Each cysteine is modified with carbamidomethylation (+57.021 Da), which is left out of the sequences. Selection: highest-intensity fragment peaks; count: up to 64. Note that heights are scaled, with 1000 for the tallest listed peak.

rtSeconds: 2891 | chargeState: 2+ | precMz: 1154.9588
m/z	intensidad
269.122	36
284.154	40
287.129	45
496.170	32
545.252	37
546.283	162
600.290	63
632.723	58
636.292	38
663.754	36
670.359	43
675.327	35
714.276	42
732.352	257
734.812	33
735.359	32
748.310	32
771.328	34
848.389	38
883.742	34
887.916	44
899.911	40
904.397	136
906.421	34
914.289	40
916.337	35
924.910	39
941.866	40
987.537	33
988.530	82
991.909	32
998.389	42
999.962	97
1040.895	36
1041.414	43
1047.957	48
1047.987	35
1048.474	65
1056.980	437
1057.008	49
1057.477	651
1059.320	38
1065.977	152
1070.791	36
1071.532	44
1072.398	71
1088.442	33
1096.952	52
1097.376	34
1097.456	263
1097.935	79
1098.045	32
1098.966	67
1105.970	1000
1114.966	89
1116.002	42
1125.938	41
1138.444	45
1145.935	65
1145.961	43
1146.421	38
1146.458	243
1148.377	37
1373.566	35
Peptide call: DLSGNLWERS(+79.97)S(+79.97)GDGEELER
ID confidence: 85%
Modifications: phosphorylation on S10 and phosphorylation on S11
Formula: C88H139N27O42P2
Source protein: UDP-sugar transporter protein SLC35A5 (SLC35A5, Q9BS91)
Protein positions: 392-410
Taxon: Homo sapiens
Measured neutral mass: 2307.903 Da
Stretches of unproven order: S3-L6, W7-R9, G12-D13, E16-R19
Explained peaks:
1105.97: parent-H3PO4++
1097.46: y18++
732.35: y6
1146.46: parent-NH3++
546.28: y4
904.40: y8
1048.47: y18-H3PO4++
600.29: b6
287.13: y2-NH3
1071.53: b9
1145.96: parent-H2O++
1040.90: y17++
675.33: y5
1088.44: y18-H2O++
991.91: y17-H3PO4++

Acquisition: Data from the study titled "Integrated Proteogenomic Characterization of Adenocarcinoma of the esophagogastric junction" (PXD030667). The sample was prepared from Homo sapiens. The peptides come from proteins digested with trypsin. MS instrument: autoflex.